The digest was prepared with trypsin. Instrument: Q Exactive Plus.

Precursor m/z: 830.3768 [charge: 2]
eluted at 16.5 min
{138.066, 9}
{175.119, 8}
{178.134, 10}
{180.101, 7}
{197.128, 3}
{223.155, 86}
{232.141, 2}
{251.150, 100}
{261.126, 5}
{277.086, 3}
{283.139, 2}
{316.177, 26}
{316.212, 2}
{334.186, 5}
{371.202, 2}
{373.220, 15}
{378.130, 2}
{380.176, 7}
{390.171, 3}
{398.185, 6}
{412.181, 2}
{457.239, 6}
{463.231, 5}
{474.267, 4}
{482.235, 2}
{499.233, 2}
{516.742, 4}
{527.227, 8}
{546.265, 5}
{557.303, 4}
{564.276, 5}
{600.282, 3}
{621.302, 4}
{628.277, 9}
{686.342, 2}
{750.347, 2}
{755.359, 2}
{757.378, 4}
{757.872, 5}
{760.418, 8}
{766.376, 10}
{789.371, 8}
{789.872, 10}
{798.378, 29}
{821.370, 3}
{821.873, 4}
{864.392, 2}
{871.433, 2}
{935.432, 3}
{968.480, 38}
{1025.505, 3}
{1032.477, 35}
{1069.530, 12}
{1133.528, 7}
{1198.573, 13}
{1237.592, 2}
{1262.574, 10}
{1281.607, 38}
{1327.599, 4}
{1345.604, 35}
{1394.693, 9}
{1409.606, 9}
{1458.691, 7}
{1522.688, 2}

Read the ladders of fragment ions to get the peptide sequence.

Since the precursor at m/z 830.3768 has charge 2+, its neutral mass is 1658.739 Da.

y fragments, read from the C-terminus, starting with one water and one proton (19.018):
y1 175.119: +156.101 = R
y3 373.220: +198.101 = a gap that may be P + T (this step gives no order)
y4 474.267: +101.047 = T
y5 621.302: +147.035 = M(+15.99)
y6 750.347: +129.045 = E
y7 864.392: +114.045 = N
y8 935.432: +71.040 = A
y9 1032.477: +97.045 = P
y10 1133.528: +101.051 = T
y11 1262.574: +129.046 = E
y12 1409.606: +147.032 = M(+15.99)
y13 1522.688: +113.082 = L/I
MH+ - last y ion: 137.06 = H

b ions, from the N-terminus, starting at a proton (1.007):
b2 251.150: +250.143 = a gap that may be H + L/I (this step gives no order)
b3 398.185: +147.035 = M(+15.99)
b4 527.227: +129.042 = E
b5 628.277: +101.050 = T

Together the steps give HLM[Oxidation]ETPANEM[Oxidation]T[gap 198.101]R, with each open stretch written as its mass. L is written for L/I.

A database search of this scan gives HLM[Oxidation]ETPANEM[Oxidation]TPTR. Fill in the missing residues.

198.101 Da is PT, whose residues add up to 198.100.
Total: 1658.739 Da calculated, 1658.739 Da from the precursor.

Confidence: 99%
Marked peaks:
175.119 y1
223.155 a2
251.150 b2
261.126 int(LM[Oxidation])
277.086 int(M[Oxidation]E)
283.139 int(PAN)
334.186 b3-CH4SO
373.220 y3
378.130 int(M[Oxidation]ET)
380.176 b3-H2O
390.171 int(LM[Oxidation]E)
398.185 b3
412.181 int(PANE)
457.239 y4-NH3
463.231 b4-CH4SO
474.267 y4
499.233 a4
516.742 y9++
527.227 b4
557.303 y5-CH4SO
564.276 b5-CH4SO
600.282 a5
621.302 y5
628.277 b5
686.342 y6-CH4SO
750.347 y6
798.378 precursor-CH4SO++
821.370 precursor-H2O++
821.873 precursor-H2O++ 13C
864.392 y7
871.433 y8-CH4SO
935.432 y8
968.480 y9-CH4SO
1032.477 y9
1069.530 y10-CH4SO
1133.528 y10
1198.573 y11-CH4SO
1262.574 y11
1345.604 y12-CH4SO
1409.606 y12
1458.691 y13-CH4SO
1522.688 y13